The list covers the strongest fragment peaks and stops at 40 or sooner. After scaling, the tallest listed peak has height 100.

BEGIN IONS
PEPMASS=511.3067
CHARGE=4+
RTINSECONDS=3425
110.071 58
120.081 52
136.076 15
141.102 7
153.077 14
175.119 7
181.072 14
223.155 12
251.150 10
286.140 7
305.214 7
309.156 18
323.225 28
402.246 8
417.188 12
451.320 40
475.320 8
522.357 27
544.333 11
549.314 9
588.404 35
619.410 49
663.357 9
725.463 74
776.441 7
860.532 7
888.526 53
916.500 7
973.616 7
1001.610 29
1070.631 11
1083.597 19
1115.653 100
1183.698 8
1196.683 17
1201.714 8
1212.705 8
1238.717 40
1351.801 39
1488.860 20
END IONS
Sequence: [TMTpro]-VAIHYINPPNPAK[TMTpro] (99%)
Mods: a TMTpro tag on the N-terminus and a TMTpro tag on K13 | Formula: C83[13C]14H154N20[15N]4O23 | Monoisotopic mass: 2041.1970 Da | Precursor mass error: +0.4 ppm | From protein: mRNA export factor (Rae1, Q3SWS8) | Residues: 240-252 | Organism: Rattus norvegicus
Assigned peaks: H immonium (110.07), Y immonium (136.08), int IH-CO (223.16), int IH (251.15), tag ion (305.21), int NPP (309.16), y1+ (451.32), b2+ (475.32), y2+ (522.36), b3+ (588.40), y3+ (619.41), b4+ (725.46), a5+ (860.53), b5+ (888.53), a6+ (973.62), b6+ (1001.61), b7+ (1115.65), b8+ (1212.71)

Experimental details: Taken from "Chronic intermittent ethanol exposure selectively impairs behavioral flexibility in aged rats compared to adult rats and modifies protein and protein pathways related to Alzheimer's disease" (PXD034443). The sample was prepared from Rattus norvegicus. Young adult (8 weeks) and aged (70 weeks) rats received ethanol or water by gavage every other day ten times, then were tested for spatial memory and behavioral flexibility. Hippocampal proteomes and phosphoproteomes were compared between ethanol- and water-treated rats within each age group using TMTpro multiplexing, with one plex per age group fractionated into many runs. Proteins were cut into peptides with trypsin. The experiment used Q Exactive HF as its mass spectrometer.